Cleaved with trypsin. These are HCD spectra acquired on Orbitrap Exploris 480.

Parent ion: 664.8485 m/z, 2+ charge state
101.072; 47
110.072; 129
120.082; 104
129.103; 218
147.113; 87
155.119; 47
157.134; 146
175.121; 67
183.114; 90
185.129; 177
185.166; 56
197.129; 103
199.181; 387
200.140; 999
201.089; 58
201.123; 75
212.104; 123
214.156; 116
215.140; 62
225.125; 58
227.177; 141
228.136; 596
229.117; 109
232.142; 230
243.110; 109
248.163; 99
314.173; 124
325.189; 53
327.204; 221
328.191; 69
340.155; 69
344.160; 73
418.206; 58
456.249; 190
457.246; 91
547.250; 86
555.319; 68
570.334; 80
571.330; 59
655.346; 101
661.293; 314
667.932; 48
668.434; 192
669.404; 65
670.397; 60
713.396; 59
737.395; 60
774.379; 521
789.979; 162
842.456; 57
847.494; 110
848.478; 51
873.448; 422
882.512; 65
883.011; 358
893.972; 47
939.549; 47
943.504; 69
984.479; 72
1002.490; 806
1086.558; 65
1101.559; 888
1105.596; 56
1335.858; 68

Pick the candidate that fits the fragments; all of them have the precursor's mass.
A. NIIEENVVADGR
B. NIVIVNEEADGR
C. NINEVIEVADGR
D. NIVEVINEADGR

NIVEVINEADGR, labeled D.

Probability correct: 99%
Peak labels:
y1: 175.121
a2: 200.140
internal-EA: 201.089
b2: 228.136
y2: 232.142
b3: 327.204
internal-VEV: 328.191
y4: 418.206
b4: 456.249
y5: 547.250
b5: 555.319
y6: 661.293
y7: 774.379
y8: 873.448
y9-H2O: 984.479
y9: 1002.490
y10: 1101.559